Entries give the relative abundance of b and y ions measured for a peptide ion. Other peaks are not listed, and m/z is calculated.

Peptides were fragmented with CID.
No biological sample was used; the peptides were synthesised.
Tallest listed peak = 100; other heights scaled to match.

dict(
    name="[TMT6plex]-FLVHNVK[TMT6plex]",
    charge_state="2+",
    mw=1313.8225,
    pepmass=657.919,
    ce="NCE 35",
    x=[363.729,376.276,377.239,420.750,470.284,475.344,490.323,589.387,726.450,825.514,840.493,938.598,939.561],
    y=[4,38,26,2,2,22,36,100,75,29,14,20,24],
    annotation=["b4(2+)","y1","b1","b5(2+)","b6(2+)","y2","b2","y3","b4","y5","b5","y6","b6"]
)

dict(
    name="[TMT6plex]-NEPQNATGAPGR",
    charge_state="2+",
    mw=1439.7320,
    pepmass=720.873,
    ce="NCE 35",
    x=[329.193,344.213,400.230,457.252,473.256,484.749,549.270,558.299,570.308,629.337,698.367,743.379,812.410,871.438,883.447,968.491,984.495,1041.516,1097.533,1112.553,1209.606,1266.628],
    y=[10,19,2,6,62,2,2,7,5,9,56,6,11,3,10,100,10,6,13,36,1,12],
    annotation=["y3","b1","y4","y5","b2","y10(2+)","y11(2+)","y6","b3","y7","b4","y8","b5","y9","b6","y10","b7","b8","y11","b9","b10","b11"]
)

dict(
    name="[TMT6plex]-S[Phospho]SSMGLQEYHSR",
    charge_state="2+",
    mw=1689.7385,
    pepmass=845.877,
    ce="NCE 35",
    x=[262.151,397.169,399.210,466.733,484.201,495.244,560.764,562.273,571.233,604.280,647.796,691.316,702.273,715.305,758.821,759.295,819.374,872.379,932.458,989.480,1000.437,1120.520,1129.480,1207.552,1292.543,1294.584,1429.602,1516.634],
    y=[12,27,21,6,6,3,13,100,8,26,6,43,12,20,33,10,59,22,22,85,22,29,48,27,22,69,11,9],
    annotation=["y2","b1","y3","y7(2+)","b2","y8(2+)","y9(2+)","y4","b3","y10(2+)","y11(2+)","y5","b4","b10(2+)","b11(2+)","b5","y6","b6","y7","y8","b7","y9","b8","y10","b9","y11","b10","b11"]
)